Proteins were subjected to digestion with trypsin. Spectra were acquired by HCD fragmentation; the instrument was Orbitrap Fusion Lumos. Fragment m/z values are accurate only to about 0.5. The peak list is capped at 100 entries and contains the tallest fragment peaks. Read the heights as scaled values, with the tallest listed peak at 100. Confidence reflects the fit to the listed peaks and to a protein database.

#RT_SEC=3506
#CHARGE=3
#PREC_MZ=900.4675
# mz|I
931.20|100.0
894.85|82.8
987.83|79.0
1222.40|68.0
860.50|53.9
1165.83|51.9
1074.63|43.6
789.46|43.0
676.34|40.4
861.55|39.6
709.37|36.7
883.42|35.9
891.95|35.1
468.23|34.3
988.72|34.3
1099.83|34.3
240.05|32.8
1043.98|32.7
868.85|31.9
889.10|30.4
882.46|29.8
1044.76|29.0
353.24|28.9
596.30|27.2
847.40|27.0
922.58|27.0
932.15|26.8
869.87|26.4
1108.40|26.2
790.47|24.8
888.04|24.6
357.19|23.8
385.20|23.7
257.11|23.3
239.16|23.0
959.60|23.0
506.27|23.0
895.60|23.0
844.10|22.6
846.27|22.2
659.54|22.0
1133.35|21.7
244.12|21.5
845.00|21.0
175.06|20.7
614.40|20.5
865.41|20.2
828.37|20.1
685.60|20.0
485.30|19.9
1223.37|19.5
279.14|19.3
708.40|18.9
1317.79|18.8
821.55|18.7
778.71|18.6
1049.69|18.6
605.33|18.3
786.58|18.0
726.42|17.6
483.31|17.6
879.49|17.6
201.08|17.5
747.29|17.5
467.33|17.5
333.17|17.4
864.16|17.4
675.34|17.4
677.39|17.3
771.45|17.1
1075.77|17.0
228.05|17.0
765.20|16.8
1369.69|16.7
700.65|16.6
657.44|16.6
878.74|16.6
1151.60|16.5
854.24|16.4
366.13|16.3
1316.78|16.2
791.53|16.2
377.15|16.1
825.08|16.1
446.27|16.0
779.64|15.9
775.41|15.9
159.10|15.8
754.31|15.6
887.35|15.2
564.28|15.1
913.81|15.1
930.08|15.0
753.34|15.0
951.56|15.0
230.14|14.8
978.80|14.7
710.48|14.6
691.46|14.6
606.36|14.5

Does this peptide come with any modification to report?
No, nothing to report.

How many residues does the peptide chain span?
Residue count: 24.

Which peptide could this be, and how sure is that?
QQLDQLLSSNQQNKDVALAVEAMR - 0.99

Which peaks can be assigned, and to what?
175.06 is y1, 239.16 is b2-H2O, 257.11 is b2, 353.24 is b3-NH3, 377.15 is y3, 467.33 is b4-H2O, 468.23 is b4-NH3, 485.30 is b4, 506.27 is y4, 596.30 is b5-NH3, 605.33 is y5, 676.34 is y6, 677.39 is y6 iso1, 708.40 is b6-H2O, 709.37 is b6-NH3, 710.48 is b6-NH3 iso1, 726.42 is b6, 789.46 is y7, 790.47 is y7 iso1, 821.55 is b7-H2O, 844.10 is y15²⁺, 860.50 is y8, 894.85 is parent-H2O³⁺, 931.20 is y17²⁺, 959.60 is y9, 987.83 is y18²⁺, 1043.98 is y19²⁺, 1074.63 is y10, 1075.77 is y10 iso1, 1108.40 is y20²⁺, 1165.83 is y21²⁺, 1222.40 is y22²⁺, 1316.78 is y12

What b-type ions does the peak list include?
b2, b4 and b6.